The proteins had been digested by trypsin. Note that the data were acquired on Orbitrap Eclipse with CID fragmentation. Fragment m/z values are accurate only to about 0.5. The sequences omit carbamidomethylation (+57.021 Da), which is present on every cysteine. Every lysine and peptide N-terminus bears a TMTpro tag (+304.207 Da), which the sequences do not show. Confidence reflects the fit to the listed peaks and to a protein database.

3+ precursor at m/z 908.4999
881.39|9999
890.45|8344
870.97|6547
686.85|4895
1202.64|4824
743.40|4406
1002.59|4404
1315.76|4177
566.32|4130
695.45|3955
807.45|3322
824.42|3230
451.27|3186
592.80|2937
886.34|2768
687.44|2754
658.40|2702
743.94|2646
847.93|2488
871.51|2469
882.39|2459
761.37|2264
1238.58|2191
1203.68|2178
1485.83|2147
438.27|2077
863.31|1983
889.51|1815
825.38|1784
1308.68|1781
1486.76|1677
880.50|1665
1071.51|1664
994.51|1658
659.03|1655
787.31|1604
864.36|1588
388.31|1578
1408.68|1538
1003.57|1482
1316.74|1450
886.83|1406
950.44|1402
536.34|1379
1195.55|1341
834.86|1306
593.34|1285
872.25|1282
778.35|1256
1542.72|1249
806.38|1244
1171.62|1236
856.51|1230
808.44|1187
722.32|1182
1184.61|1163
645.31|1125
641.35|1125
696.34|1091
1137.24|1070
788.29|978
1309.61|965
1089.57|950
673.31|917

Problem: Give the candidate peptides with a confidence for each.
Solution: DLQDIISILGIDELGEEDK
Confidence in the match: almost certain

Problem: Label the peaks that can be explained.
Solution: 881.39 y5; 686.85 b10 2+; 1202.64 b8; 743.40 b11 2+; 1002.59 b6; 1315.76 b9; 566.32 y2; 695.45 y3; 824.42 y4; 451.27 y1; 658.40 b9 2+; 871.51 b5-H2O; 882.39 y5 13C; 761.37 y11 2+; 1238.58 y8; 1203.68 b8 13C; 1485.83 b11; 889.51 b5; 825.38 y4 13C; 1486.76 b11 13C; 994.51 y6; 1408.68 y10; 1003.57 b6 13C; 1316.74 b9 13C; 950.44 b15 2+; 806.38 y4-H2O; 856.51 b13-H2O 2+; 1184.61 b8-H2O; 696.34 y3 13C; 1137.24 b18 2+; 1089.57 b7

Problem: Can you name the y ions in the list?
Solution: y1, y2, y3, y4, y5, y6, y8, y10 and y11.